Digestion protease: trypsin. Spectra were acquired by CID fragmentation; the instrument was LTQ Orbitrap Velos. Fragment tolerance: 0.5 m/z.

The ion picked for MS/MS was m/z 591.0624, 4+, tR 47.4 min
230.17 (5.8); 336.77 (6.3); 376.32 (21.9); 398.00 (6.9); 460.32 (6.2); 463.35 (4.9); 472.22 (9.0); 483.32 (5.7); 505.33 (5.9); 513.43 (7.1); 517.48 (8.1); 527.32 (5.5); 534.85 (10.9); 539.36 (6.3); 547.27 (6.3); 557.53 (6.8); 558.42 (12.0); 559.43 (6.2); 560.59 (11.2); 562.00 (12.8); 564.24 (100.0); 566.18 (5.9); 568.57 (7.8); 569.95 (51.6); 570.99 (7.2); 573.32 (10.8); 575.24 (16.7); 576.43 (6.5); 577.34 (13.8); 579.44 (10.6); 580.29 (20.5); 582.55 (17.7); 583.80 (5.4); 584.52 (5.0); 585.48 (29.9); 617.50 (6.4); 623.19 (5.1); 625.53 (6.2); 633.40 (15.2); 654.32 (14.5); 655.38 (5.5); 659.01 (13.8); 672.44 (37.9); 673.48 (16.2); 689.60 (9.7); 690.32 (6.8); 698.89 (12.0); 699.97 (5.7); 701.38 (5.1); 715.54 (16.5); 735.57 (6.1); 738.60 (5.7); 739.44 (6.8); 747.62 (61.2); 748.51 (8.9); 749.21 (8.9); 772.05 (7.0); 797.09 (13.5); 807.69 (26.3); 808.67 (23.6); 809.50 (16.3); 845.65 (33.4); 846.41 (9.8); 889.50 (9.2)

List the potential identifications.
[TMT6plex]-EILSPVDIIDRNNHHNM[Oxidation]V [near certain]

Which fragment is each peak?
633.40 is y10 2+, 747.62 is y12 2+, 797.09 is y13 2+, 845.65 is y14 2+, 564.24 is y14 3+, 472.22 is b2, 585.48 is b3, 672.44 is b4, 673.48 is b4 isotope

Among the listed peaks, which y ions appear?
y10, y12, y13 and y14.

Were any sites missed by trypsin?
Yes, 1; the enzyme did not cut after R11.

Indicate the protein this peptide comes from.
Phospholipid phosphatase 3 (Plpp3, Q99JY8), residues 295 to 312.

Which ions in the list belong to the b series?
b2, b3 and b4.